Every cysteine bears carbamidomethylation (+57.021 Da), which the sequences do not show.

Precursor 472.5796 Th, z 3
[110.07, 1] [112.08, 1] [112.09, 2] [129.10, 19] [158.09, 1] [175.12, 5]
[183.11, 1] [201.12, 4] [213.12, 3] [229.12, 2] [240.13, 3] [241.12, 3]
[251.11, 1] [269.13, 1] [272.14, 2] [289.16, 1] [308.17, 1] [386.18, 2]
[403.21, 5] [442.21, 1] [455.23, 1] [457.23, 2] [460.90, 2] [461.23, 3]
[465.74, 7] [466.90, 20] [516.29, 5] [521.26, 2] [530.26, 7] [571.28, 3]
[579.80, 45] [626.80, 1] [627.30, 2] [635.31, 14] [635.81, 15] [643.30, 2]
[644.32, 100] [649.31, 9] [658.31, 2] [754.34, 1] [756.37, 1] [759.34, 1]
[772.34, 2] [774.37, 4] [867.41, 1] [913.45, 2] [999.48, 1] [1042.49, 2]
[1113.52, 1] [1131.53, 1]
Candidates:
1. KEVEREELNNR	0.99
Calculated mass: 1414.7165 Da | Precursor error: +0.4 ppm | Explained intensity: 81% | Backbone bonds with an ion: 9 of 10
Labelled peaks:
- 175.12: y1
- 289.16: y2
- 403.21: y3
- 516.29: y4
- 774.37: y6
- 465.74: y7^2
- 530.26: y8^2
- 579.80: y9^2
- 644.32: y10^2
- 158.09: y1-NH3
- 272.14: y2-NH3
- 386.18: y3-NH3
- 913.45: y7-NH3
- 457.23: y7-NH3^2
- 1042.49: y8-NH3
- 521.26: y8-H2O^2
- 571.28: y9-NH3^2
- 635.31: y10-H2O^2
- 635.81: y10-NH3^2
- 240.13: b2-H2O
- 241.12: b2-NH3
- 442.21: b7-NH3^2
- 466.90: precursor-NH3^3
- 201.12: internal EV-CO
- 229.12: internal EV
- 112.09: immonium R-NH3

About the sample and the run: The peptides come from proteins digested with trypsin. These are HCD spectra acquired on Orbitrap Exploris 480.